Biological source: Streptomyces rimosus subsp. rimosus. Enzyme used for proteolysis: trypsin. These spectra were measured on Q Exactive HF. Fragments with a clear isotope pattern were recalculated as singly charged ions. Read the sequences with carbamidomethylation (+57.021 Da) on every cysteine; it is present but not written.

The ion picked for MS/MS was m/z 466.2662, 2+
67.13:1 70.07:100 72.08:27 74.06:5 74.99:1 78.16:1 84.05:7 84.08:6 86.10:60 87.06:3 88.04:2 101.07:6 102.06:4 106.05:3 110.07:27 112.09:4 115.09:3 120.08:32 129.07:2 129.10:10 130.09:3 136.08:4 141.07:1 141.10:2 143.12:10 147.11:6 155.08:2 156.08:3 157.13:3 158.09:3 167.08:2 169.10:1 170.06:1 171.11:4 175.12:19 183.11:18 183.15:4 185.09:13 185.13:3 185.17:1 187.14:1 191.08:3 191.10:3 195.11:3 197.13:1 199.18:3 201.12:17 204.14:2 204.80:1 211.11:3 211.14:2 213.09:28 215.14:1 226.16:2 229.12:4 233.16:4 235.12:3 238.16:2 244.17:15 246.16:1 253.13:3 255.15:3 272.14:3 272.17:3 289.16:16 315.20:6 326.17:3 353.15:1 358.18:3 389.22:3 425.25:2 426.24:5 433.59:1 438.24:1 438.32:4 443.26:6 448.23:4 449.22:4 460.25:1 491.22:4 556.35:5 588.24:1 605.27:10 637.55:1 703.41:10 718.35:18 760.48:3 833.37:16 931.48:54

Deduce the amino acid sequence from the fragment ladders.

Given a precursor m/z of 466.2662 and a charge of 2+, the neutral mass equals 930.518 Da.

In the y series, reading runs from the C-terminus and begins at water plus a proton (19.018):
y1 147.11: +128.09 = K
y2 244.17: +97.06 = P
y3 315.20: +71.03 = A
y4 443.26: +128.06 = Q
y5 556.35: +113.09 = L/I
y6 703.41: +147.06 = F
Between the last y ion and the whole peptide (MH+): 228.12 = possibly D + L/I, or E + V

The steps fix {228.12}FLQAPK, where a mass stands for residues that they leave open. Mass does not tell L from I, so L stands for either.

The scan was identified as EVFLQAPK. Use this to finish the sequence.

EV weighs 228.111, for the gap of 228.12.
The peptide's calculated mass is 930.517 Da.

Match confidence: near certain, 99%
Annotation:
Imm-P	70.07
Imm-L/I	86.10
Imm-F	120.08
Imm-V	72.08
a2	201.12
y2	244.17
y1-H2O	129.10
y6	703.41
Imm-E-H2O	84.05
y3	315.20
y1	147.11
Imm-K-NH3	84.08
Imm-Q	101.07
y4	443.26
y5	556.35
y4-NH3	426.24
a1	102.06
b2	229.12
y1-NH3	130.09
b3-H2O	358.18
b2-H2O	211.11
internal FLQ	389.22
internal AP-CO	141.10
y4-H2O	425.25
y2-H2O	226.16
internal FLQA	460.25
internal AP	169.10